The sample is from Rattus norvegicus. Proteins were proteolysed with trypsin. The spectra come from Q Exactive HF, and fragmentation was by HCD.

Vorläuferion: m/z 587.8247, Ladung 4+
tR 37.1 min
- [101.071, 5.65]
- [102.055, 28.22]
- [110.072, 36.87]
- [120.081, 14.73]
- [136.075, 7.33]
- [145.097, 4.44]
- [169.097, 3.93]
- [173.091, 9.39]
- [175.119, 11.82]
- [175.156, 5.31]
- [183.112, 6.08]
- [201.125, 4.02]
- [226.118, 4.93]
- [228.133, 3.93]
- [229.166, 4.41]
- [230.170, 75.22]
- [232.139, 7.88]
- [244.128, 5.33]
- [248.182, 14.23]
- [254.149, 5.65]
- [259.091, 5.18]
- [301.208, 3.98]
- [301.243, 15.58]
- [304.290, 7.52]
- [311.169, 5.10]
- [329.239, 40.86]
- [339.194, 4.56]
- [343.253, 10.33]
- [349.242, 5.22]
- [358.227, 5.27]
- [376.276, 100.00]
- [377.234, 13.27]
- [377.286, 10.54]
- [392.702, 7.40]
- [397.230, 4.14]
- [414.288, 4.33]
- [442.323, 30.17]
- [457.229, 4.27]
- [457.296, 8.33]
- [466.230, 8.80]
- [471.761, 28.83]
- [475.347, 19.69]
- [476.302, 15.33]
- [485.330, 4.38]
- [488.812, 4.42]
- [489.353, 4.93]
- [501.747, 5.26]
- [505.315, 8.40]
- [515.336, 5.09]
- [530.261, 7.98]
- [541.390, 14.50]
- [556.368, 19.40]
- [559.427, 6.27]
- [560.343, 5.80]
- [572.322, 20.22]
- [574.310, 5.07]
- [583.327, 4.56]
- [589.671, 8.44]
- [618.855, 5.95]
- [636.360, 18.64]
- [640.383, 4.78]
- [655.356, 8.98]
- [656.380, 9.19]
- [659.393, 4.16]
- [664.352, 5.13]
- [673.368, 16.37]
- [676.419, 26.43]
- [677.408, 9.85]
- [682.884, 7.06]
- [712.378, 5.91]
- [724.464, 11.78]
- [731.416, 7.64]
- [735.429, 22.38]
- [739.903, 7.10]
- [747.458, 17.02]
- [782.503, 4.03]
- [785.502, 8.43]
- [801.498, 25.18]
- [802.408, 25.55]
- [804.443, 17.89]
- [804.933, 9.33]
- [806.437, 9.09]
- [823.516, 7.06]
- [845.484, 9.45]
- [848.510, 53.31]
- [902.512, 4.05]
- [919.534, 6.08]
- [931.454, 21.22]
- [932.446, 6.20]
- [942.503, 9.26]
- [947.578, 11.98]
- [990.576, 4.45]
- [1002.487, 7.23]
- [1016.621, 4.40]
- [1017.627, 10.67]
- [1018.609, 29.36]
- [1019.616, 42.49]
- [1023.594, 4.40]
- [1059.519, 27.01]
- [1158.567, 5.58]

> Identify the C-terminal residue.
That is lysine (K).

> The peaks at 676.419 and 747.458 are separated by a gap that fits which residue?
The gap comes to 71.039. The residue that fits is alanine (A), residue mass 71.037.

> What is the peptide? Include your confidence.
[TMT6plex]-QVDTEEAGVVTAATASNVK[TMT6plex]
Conf.: very high, 99%

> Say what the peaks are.
101.071 [imm(Q)] | 102.055 [imm(E)] | 226.118 [TAA-H2O internal] | 228.133 [AGV internal] | 230.170 [intact tag] | 244.128 [TAA internal] | 358.227 [b1] | 376.276 [y1] | 457.296 [b2] | 475.347 [y2] | 572.322 [b3] | 583.327 [prec-H2O++++] | 655.356 [b4-H2O] | 659.393 [y4-NH3] | 673.368 [b4] | 676.419 [y4] | 747.458 [y5] | 802.408 [b5] | 848.510 [y6] | 902.512 [y7-NH3] | 919.534 [y7] | 931.454 [b6] | 990.576 [y8] | 1002.487 [b7] | 1059.519 [b8] | 1158.567 [b9]

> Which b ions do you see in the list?
b1, b2, b3, b4, b5, b6, b7, b8 and b9.

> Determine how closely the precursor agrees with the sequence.
The computed m/z is 587.8232; the error is therefore +2.6 ppm.